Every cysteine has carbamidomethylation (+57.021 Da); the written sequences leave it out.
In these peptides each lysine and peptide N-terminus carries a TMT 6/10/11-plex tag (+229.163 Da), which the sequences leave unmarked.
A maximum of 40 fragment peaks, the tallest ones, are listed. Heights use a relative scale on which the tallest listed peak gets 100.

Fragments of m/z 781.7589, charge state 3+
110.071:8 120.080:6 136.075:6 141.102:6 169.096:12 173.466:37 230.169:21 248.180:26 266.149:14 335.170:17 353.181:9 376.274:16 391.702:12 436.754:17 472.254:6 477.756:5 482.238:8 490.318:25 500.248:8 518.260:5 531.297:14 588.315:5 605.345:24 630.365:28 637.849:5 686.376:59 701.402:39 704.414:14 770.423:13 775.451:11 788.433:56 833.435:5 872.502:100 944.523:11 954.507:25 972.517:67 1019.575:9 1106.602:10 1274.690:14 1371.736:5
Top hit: ETAVASPSPPASFPAVDNK
Chance of being right: 99%
PTMs: only the fixed ones
Matched intensity: 83%
Bonds covered: 14 of 18
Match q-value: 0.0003
Protein match: CDP-diacylglycerol--serine O-phosphatidyltransferase (CTHT_0048810, G0SB42)
Protein's organism: Chaetomium thermophilum
Fragment assignments:
- immonium F, 120.080
- internal PA-CO, 141.102
- internal PA, 169.096
- whole tag, 230.169
- internal PPA, 266.149
- internal SPPA, 353.181
- y1, 376.274
- y6++, 436.754
- y2, 490.318
- internal PPASF, 500.248
- b3, 531.297
- y3-NH3, 588.315
- y3, 605.345
- b4, 630.365
- y10++, 637.849
- y11++, 686.376
- b5, 701.402
- y4, 704.414
- b6-H2O, 770.423
- y5, 775.451
- b6, 788.433
- y6, 872.502
- a8, 944.523
- b8-H2O, 954.507
- b8, 972.517
- y7, 1019.575
- y8, 1106.602
- y10, 1274.690
- y11, 1371.736

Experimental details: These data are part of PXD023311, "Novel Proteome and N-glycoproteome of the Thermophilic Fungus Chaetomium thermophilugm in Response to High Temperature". Organism(s): Thermochaetoides thermophila. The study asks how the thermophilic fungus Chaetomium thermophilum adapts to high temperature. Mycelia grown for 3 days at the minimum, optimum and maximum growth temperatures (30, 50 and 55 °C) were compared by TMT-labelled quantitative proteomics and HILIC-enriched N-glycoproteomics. Recorded for this sample: strain: CGMCC 3.17990; material: mycelium; medium: CCM medium; time: 3 days growth; temperature: 30, 50 and 55 °C mixed in one TMT set; fraction: 17. The enzyme used for digestion was trypsin. Peptides were fragmented with HCD and the spectra were recorded on Q Exactive Plus.